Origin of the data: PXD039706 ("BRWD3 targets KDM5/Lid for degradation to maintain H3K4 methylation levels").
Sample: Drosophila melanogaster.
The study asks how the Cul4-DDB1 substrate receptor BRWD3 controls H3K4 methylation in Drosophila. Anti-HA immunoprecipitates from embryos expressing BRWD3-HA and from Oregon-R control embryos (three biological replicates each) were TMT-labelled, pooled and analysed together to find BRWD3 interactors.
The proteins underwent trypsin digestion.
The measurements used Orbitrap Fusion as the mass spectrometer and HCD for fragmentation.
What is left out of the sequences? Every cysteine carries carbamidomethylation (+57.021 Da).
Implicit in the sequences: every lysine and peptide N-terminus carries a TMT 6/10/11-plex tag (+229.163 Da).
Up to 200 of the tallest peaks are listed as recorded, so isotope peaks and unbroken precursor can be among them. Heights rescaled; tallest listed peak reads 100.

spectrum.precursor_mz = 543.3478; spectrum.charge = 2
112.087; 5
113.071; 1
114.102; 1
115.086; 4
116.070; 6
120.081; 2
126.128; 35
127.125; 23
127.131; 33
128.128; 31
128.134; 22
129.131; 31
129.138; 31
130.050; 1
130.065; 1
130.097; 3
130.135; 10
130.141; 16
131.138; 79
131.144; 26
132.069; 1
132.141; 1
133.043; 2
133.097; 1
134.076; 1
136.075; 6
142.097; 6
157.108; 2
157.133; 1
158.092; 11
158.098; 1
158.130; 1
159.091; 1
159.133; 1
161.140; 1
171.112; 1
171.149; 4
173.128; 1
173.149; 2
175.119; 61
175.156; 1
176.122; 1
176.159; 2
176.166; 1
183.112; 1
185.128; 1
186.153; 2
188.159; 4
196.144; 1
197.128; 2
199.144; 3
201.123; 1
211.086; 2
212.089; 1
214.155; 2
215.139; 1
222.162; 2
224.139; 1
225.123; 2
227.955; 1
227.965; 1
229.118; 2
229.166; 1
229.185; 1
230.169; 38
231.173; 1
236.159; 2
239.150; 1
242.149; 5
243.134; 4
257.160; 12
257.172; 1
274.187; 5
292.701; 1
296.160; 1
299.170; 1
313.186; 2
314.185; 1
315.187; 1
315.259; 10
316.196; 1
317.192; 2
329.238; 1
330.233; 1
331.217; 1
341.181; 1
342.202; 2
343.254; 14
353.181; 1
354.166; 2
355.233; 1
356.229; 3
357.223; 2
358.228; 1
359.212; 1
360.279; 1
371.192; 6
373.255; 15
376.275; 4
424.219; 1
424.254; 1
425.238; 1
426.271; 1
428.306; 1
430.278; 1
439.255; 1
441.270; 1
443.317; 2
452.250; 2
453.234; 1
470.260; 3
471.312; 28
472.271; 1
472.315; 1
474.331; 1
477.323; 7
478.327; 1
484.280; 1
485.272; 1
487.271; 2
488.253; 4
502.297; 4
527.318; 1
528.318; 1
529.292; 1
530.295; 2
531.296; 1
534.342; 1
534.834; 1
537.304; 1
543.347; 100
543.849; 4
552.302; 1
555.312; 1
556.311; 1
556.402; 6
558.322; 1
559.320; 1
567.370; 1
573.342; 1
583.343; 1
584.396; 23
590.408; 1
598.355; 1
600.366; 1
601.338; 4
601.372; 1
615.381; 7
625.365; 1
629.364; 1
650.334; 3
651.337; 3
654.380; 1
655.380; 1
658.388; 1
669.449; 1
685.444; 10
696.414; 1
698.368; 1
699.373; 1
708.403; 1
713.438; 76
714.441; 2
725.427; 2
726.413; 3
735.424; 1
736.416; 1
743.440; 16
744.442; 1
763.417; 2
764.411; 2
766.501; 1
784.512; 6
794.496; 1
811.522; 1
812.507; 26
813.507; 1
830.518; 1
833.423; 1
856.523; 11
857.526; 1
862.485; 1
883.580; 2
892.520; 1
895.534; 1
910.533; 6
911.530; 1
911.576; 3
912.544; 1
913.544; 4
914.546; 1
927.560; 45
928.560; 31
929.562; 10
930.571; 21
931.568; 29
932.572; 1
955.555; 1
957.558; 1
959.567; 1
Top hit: LQLEVVR (near certain)
Modifications: only the fixed ones; Calculated mass: 1084.6807 Da; Precursor error: +0.3 ppm; Cleavages seen: 6 of 6
Peak annotations:
- p^2, 543.347
- tag reporter, 131.138
- b4, 713.438
- y1, 175.119
- intact tag, 230.169
- tag reporter, 126.128
- tag reporter, 127.131
- tag reporter, 128.128
- tag reporter, 129.131
- tag reporter, 129.138
- b2, 471.312
- tag reporter, 131.144
- b5, 812.507
- b3, 584.396
- tag reporter, 127.125
- tag reporter, 128.134
- tag reporter, 130.141
- y6, 743.440
- y3, 373.255
- b1, 343.254
- y2-NH3, 257.160
- y1-NH3, 158.092
- a4, 685.444
- tag reporter, 130.135
- a1, 315.259
- y5, 615.381
- a5, 784.512
- QLE internal, 371.192
- a3, 556.402
- R-NH3 immonium, 112.087
- QL internal, 242.149
- y2, 274.187
- p^2 iso1, 543.849
- y4, 502.297
- VV-CO internal, 171.149
- LE internal, 243.134
- VV internal, 199.144
- b6, 911.576
- y6-NH3, 726.413
- y3-NH3, 356.229
- QLEV internal, 470.260
- QL-CO internal, 214.155
- b4 iso1, 714.441
- y6-H2O, 725.427
- LE-H2O internal, 225.123
- a2, 443.317
- EV internal, 229.118
- LEV internal, 342.202
- a6, 883.580
- y1-H2O, 157.108
- QLE-H2O internal, 353.181
- EV-CO internal, 201.123
- b3-NH3, 567.370
- b4-NH3, 696.414
- tag reporter iso1, 132.141
- LE-CO internal, 215.139
- y5-NH3, 598.355
- p-NH3^2, 534.834
- y6 iso1, 744.442
- b5-H2O, 794.496
- LEVV internal, 441.270
- intact tag iso1, 231.173
- p-H2O^2, 534.342
- y4-NH3, 485.272
- y1 iso1, 176.122
- b5 iso1, 813.507
- b2 iso1, 472.315